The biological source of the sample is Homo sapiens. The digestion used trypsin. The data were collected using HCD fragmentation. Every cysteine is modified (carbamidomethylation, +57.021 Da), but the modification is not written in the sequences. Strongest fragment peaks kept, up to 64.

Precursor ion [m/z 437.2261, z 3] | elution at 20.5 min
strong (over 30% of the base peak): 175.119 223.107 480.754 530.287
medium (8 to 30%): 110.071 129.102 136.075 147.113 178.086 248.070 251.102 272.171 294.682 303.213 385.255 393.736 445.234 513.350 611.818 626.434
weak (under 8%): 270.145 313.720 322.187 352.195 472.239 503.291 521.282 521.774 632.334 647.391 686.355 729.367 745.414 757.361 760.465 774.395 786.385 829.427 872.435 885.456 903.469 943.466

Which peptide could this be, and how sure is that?
SYVAWDREKR
Estimated probability: 99%
Other possibilities: none close

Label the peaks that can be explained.
175.119: y1 +R, 303.213: y2 +K, 294.682: y4++ +RE, 352.195: y5++ +D, 445.234: y6++ +W, 480.754: y7++ +A, 530.287: y8++ +V, 611.818: y9++ +Y, 251.102: b2 +SY, 686.355: y5-NH3, 872.435: y6-NH3, 943.466: y7-NH3, 472.239: y7-NH3++, 521.282: y8-H2O++, 521.774: y8-NH3++, 223.107: a2, 136.075: imm. Y

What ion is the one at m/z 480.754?
m/z 480.754 is due to y7++, that is, the last 7 residues (AWDREKR), charge 2+.

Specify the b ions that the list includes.
b2.